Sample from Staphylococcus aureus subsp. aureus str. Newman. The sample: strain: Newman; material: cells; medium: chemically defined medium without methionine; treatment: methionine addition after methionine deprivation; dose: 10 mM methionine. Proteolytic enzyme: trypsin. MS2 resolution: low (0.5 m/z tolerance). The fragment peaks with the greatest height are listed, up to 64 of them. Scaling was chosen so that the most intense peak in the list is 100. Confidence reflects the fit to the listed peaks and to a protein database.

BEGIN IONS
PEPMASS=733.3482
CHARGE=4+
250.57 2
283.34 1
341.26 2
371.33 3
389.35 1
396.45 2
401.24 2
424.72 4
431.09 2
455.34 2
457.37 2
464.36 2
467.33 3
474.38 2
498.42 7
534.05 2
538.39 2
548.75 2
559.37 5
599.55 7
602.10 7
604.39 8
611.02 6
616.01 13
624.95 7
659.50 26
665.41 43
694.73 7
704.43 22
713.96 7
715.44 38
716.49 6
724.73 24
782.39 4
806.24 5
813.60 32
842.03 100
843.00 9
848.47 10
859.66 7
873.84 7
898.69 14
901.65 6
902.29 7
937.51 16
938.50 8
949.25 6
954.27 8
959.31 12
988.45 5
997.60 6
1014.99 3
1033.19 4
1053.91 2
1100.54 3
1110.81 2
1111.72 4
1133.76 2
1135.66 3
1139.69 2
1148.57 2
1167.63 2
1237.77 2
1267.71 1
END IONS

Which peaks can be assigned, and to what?
848.47 y7, 424.72 y7 2+, 498.42 y8 2+, 704.43 y12 2+, 813.60 y14 2+, 842.03 y15 2+, 898.69 y16 2+, 949.25 y17 2+, 997.60 y18 2+, 665.41 y18 3+, 806.24 b6, 937.51 b7, 1135.66 b9, 624.95 b10 2+, 616.01 b10-H2O 2+, 959.31 b17-H2O 2+, 659.50 y18-H2O 3+ or b5-H2O, 938.50 b7 iso1

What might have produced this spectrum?
YFK(+8.01)TEEMPTLGFAPDAEFPC(+57.02)IHGEK(+8.01)
Chance of being right: 99%

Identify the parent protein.
Putative dipeptidase SAV1751 (SAV1751, Q7A2R1), residues 159 to 183.